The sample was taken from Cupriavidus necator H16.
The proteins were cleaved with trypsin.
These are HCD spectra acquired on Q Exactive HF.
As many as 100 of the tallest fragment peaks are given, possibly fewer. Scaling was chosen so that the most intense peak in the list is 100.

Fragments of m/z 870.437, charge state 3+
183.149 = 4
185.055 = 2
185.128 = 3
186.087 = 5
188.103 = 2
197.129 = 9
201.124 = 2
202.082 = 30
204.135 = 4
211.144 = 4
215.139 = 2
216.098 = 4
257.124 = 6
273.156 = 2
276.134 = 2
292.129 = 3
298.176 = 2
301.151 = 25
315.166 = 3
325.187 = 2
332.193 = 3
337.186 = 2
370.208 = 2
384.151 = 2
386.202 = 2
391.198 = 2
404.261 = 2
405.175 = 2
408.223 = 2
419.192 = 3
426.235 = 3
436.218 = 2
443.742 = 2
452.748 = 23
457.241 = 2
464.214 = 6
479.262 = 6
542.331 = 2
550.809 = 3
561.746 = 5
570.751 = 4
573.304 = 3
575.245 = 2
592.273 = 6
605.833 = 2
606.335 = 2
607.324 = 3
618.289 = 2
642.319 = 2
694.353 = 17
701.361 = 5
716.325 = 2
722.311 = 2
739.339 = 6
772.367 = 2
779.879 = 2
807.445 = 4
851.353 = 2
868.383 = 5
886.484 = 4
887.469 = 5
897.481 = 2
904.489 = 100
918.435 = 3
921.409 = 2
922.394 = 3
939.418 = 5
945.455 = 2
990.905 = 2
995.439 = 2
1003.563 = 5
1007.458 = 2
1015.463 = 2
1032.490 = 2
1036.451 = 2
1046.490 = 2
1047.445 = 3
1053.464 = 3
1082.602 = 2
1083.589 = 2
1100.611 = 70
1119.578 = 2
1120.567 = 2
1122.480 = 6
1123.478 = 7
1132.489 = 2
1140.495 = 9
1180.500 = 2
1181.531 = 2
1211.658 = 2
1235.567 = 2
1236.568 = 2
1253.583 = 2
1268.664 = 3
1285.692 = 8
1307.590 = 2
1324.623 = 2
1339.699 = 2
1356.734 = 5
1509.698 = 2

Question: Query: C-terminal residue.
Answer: That is lysine (K).

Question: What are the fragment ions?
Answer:
204.135: y2
332.193: y3
479.262: y4
607.324: y5
694.353: y6
904.489: y8
452.748: y8++
1003.563: y9
1100.611: y10
550.809: y10++
1285.692: y12
1356.734: y13
202.082: b2
301.151: b3
464.214: b4
592.273: b5
739.339: b6
868.383: b7
939.418: b8
1053.464: b9
1140.495: b10
1253.583: b11
1324.623: b12
1509.698: b14
315.166: y3-NH3
886.484: y8-H2O
887.469: y8-NH3
443.742: y8-H2O++
1082.602: y10-H2O
1083.589: y10-NH3
605.833: y11-H2O++
1268.664: y12-NH3
1339.699: y13-NH3
185.055: b2-NH3
575.245: b5-NH3
722.311: b6-NH3
851.353: b7-NH3
921.409: b8-H2O
922.394: b8-NH3
1122.480: b10-H2O
1123.478: b10-NH3
1235.567: b11-H2O
1307.590: b12-NH3
273.156: a3
436.218: a4
183.149: internal PL-CO
185.128: internal LA
186.087: internal AN
188.103: internal SQ-CO
197.129: internal PV
201.124: internal SL
211.144: internal PL
216.098: internal SQ
257.124: internal AGQ
276.134: internal QF
292.129: internal YQ
298.176: internal PLS
325.187: internal QPV
370.208: internal LAGQ
386.202: internal ANSL
391.198: internal VYQ
405.175: internal QFE
426.235: internal PLSQ
573.304: internal PLSQF
701.361: internal PLSQFQ
606.335: y11-H2O++ iso1
1236.568: b11-H2O iso1

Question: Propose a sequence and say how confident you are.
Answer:
  SNVYQFEANSLAGQPVPLSQFQGK, probability 99%

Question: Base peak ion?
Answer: m/z: 904.489 | Ion: y8 | Description: the last 8 residues (PLSQFQGK), charge 1+

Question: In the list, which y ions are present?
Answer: y2, y3, y4, y5, y6, y8, y9, y10, y12 and y13.

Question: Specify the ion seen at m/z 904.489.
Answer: The ion y8 gives the peak at m/z 904.489; it corresponds to the last 8 residues (PLSQFQGK), charge 1+.